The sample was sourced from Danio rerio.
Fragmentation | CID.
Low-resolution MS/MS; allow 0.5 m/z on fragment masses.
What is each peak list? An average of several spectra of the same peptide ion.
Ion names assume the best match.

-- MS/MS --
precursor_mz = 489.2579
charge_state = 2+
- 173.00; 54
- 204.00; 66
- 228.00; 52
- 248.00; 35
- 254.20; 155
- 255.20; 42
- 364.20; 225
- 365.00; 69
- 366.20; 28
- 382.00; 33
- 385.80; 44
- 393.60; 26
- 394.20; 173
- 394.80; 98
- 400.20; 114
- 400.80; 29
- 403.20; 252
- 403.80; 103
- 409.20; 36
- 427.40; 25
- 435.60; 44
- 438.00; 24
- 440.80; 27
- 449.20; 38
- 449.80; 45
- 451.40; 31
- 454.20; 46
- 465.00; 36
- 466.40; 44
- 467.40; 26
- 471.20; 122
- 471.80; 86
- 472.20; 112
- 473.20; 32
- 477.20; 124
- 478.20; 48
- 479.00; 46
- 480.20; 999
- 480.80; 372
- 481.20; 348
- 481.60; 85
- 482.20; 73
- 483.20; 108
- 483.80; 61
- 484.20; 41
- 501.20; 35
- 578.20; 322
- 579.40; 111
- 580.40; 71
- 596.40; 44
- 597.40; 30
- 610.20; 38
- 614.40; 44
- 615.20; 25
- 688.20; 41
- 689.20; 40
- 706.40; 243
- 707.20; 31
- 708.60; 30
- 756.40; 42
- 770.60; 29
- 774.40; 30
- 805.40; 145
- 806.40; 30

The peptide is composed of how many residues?
Length: 9 residues.

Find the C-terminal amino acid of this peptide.
K, that is, lysine.

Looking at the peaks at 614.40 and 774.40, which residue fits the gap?
The step is 160.00; cysteine (C) with carbamidomethylation has residue mass 160.03 and matches it.

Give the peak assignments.
204.00 y2 +GK | 364.20 y3 +C[Carbamidomethyl] | 477.20 y4 +L | 578.20 y5 +T | 706.40 y6 +Q | 805.40 y7 +V | 403.20 y7++ | 173.00 b2 +AT | 400.20 b4 +VQ | 501.20 b5 +T | 614.40 b6 +L | 774.40 b7 +C[Carbamidomethyl] | 394.20 y7-H2O++ | 254.20 b3-H2O | 483.20 b5-H2O | 596.40 b6-H2O | 756.40 b7-H2O | 480.20 precursor-H2O++ | 478.20 y4 iso1 | 806.40 y7 iso1

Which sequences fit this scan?
ATVQTLC[Carbamidomethyl]GK
Posterior probability: 99%
Alternatives: none

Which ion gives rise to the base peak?
Assignment for m/z 480.20: precursor-H2O++, i.e. the whole peptide after loss of water.

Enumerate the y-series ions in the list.
y2, y3, y4, y5, y6 and y7.

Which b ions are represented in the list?
b2, b4, b5, b6 and b7.

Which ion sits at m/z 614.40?
The signal at m/z 614.40 corresponds to b6, namely the first 6 residues (ATVQTL), charge 1+.